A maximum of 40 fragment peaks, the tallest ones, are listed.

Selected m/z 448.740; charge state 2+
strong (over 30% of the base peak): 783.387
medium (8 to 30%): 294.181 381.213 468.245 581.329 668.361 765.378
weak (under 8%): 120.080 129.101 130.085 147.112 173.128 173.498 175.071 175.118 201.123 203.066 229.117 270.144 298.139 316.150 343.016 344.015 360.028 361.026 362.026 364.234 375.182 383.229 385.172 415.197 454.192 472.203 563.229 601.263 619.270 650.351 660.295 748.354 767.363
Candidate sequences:
1) IDSLSSFK | near certain, 99%
Modifications: none | Chemical formula: C40H65N9O14 | Calculated monoisotopic mass: 895.4651 Da | Matched intensity: 80% | Cleavages seen: 7 of 7 | Residues the ladder does not order: none
Assignments:
imm F 120.080
y1-H2O 129.101
y1-NH3 130.085
y1 147.112
internal-SS 175.071
a2 201.123
internal-DS 203.066
b2 229.117
y2 294.181
b3-H2O 298.139
b3 316.150
y3 381.213
y4 468.245
y5 581.329
y6-H2O 650.351
y6 668.361
y7-H2O 765.378
y7 783.387

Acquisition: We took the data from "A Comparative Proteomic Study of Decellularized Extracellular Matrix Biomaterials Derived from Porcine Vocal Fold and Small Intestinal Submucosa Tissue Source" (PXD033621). The specimen is from Sus scrofa. Sample conditions: material: small intestinal submucosa; treatment: decellularized (commercial). The digesting enzyme was trypsin. Data acquired on Orbitrap Fusion.